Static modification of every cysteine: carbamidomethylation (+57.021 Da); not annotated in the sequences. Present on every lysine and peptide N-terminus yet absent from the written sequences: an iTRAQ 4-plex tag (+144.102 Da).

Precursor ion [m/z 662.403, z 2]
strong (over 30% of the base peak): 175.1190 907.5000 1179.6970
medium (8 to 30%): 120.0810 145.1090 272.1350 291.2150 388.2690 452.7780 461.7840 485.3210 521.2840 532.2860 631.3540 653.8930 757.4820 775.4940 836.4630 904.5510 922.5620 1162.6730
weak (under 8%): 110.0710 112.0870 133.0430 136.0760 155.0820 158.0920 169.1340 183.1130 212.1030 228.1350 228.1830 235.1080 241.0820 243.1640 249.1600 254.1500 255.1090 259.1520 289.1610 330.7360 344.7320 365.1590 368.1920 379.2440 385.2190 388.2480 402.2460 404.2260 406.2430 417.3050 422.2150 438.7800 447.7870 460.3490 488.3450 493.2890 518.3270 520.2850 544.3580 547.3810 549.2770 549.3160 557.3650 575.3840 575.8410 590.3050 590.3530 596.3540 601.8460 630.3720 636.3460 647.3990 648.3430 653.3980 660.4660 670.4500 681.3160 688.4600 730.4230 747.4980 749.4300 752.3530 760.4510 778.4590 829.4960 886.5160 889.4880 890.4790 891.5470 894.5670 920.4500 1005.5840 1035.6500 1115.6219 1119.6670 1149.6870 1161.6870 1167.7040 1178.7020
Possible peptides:
* KASLSFLNR (high, 99%)
Modifications: only the fixed ones
Theoretical neutral mass: 1322.7914 Da
Intensity explained: 48%
Bonds covered: 8 of 8
Precursor neutral mass: 1322.791 Da
Residues the ladder does not order: none
Matched peaks: 112.0870 Imm-R-NH3; 120.0810 Imm-F; 145.1090 intact tag; 158.0920 y1-NH3; 175.1190 y1; 228.1350 int. LN; 235.1080 int. SF; 272.1350 y2-NH3; 289.1610 y2; 344.7320 b4++; 379.2440 b5-H2O++; 385.2190 y3-NH3; 388.2480 b5++; 402.2460 y3; 417.3050 b1; 452.7780 b6-H2O++; 460.3490 a2; 461.7840 b6++; 488.3450 b2; 518.3270 b7++; 532.2860 y4-NH3; 547.3810 a3; 549.3160 y4; 557.3650 b3-H2O; 636.3460 y5; 653.3980 p-H2O++; 653.8930 p-NH3++; 660.4660 a4; 670.4500 b4-H2O; 688.4600 b4; 747.4980 a5; 749.4300 y6; 757.4820 b5-H2O; 775.4940 b5; 836.4630 y7; 889.4880 y8-H2O; 890.4790 y8-NH3; 894.5670 a6; 904.5510 b6-H2O; 907.5000 y8; 922.5620 b6; 1035.6500 b7; 1149.6870 b8

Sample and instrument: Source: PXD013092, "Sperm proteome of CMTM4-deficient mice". The sample derives from Mus musculus. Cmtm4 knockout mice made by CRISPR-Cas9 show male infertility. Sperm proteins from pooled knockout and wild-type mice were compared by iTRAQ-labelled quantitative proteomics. Sample details: material: sperm; itraq mix: Cmtm4 knockout and wild type. The digesting enzyme was trypsin. The instrument in this experiment was Q Exactive.